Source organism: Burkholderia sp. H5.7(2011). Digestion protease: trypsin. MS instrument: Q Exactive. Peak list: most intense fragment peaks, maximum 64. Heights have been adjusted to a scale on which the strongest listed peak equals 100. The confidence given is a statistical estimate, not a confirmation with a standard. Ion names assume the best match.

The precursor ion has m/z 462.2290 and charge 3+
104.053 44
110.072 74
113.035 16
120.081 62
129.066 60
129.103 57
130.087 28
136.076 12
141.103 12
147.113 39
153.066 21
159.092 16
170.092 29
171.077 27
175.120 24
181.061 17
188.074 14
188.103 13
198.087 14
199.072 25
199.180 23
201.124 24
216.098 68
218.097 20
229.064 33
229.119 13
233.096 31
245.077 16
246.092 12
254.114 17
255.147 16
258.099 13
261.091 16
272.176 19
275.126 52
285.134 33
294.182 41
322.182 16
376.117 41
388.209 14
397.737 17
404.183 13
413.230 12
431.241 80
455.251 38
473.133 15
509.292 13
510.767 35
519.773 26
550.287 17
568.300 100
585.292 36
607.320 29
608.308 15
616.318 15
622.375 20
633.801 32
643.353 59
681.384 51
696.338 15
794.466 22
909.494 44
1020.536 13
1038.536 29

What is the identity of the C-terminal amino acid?
That is lysine (K).

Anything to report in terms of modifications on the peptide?
No reportable modification.

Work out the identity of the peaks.
104.053 → imm(M)
110.072 → imm(H)
120.081 → imm(F)
129.103 → y1-H2O
130.087 → y1-NH3
147.113 → y1
188.103 → a2
198.087 → b2-H2O
199.072 → b2-NH3
201.124 → internal DL-CO
216.098 → b2
218.097 → internal NM-CO
229.119 → internal DL
233.096 → internal ME-CO
245.077 → internal ED
246.092 → internal NM
261.091 → internal ME
275.126 → internal HH
285.134 → internal HF
294.182 → y2
376.117 → internal MED
388.209 → internal IHH
397.737 → y6 2+
413.230 → y3-H2O
431.241 → y3
455.251 → y7 2+
510.767 → y8-H2O 2+
519.773 → y8 2+
550.287 → y4-H2O
568.300 → y4
585.292 → y9 2+
633.801 → y10-NH3 2+
681.384 → y5
794.466 → y6
909.494 → y7
1020.536 → y8-H2O
1038.536 → y8

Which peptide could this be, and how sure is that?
{"TNMEDLIHHFK": "99%"}

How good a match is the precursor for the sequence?
The calculated m/z equals 462.2274; accordingly, the error equals +3.4 ppm.